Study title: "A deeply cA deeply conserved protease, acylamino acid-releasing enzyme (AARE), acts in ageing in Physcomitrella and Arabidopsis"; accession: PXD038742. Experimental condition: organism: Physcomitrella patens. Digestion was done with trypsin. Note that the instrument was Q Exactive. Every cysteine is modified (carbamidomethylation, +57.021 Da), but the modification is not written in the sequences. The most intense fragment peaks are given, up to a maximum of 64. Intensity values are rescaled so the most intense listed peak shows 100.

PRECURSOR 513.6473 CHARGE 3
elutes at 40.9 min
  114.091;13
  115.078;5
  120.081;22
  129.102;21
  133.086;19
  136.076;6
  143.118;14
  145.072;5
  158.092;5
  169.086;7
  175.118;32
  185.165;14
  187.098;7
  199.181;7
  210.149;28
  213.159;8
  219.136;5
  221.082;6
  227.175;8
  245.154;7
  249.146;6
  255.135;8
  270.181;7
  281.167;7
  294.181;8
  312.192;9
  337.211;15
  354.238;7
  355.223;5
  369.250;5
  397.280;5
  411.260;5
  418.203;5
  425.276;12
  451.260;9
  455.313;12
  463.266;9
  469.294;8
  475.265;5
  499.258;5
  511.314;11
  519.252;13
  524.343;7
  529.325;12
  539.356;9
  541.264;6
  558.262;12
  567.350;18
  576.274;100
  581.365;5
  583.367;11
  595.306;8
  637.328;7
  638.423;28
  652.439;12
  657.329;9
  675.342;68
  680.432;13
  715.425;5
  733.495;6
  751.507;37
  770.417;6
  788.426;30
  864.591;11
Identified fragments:
m/z 158.092: y1-NH3
m/z 175.118: y1
m/z 185.165: int IV-CO
m/z 199.181: int LI-CO
m/z 213.159: int IV
m/z 227.175: int LI
m/z 270.181: int IVG
m/z 294.181: int PTL-H2O
m/z 312.192: int PTL
m/z 411.260: int VPTL
m/z 418.203: y3
m/z 425.276: int PTLI
m/z 451.260: y8 2+
m/z 519.252: y4
m/z 558.262: y5-H2O
m/z 576.274: y5
m/z 638.423: b6
m/z 657.329: y6-H2O
m/z 675.342: y6
m/z 733.495: b7-H2O
m/z 751.507: b7
m/z 770.417: y7-H2O
m/z 788.426: y7
m/z 864.591: b8
Best hit: VKVPTLIIVGTQDR (prob. 0.99)
Calculated monoisotopic mass: 1537.9192 Da | Explained intensity: 54% | Bonds covered: 7 of 13 | Protein match: Prolyl endopeptidase (LOC112289886, A0A2K1JRJ6) | Residues: 716-729